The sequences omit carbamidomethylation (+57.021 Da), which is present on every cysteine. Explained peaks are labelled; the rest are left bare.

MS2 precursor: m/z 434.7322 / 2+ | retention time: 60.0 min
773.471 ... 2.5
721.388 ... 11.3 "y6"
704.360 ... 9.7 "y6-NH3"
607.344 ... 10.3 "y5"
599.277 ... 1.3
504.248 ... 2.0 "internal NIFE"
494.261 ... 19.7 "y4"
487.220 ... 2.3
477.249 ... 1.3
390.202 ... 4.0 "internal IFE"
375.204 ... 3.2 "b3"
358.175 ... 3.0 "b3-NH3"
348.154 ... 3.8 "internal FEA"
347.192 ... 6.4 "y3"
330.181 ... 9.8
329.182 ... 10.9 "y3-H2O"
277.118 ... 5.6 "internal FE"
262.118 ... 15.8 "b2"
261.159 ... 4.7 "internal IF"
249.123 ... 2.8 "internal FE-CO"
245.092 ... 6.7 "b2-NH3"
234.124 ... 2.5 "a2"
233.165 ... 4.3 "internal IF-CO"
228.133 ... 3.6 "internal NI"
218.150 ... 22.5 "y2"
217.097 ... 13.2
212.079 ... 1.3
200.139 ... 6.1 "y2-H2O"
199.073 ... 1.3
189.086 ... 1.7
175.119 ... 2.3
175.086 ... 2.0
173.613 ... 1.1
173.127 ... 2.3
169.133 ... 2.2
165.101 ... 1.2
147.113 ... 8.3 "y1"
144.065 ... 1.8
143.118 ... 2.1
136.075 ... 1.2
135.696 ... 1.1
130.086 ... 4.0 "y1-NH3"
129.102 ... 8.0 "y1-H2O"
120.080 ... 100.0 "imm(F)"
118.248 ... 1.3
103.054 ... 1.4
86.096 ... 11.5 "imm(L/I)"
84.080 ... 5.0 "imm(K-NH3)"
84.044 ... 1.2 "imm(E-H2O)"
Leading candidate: FNIFEAK (99%)
Calculated monoisotopic mass: 867.4491 Da
Backbone bonds with an ion: 6 of 6
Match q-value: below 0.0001
Protein match: Thrombospondin type 1 domain-containing protein (TGRH88_065850, A0A7J6JXE5)
Position in protein: 814-820
Taxon: Toxoplasma gondii
Order taken from the database: none

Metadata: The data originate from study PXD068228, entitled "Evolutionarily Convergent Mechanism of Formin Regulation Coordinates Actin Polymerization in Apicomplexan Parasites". Species sampled: Toxoplasma gondii ME49. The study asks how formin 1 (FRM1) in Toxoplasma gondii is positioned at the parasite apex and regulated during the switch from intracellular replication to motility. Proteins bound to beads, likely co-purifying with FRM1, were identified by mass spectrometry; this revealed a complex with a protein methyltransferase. Sample details: strain: ME49; extract: in-gel tryptic digest. The enzyme used for digestion was trypsin. The instrument in this experiment was Orbitrap Eclipse.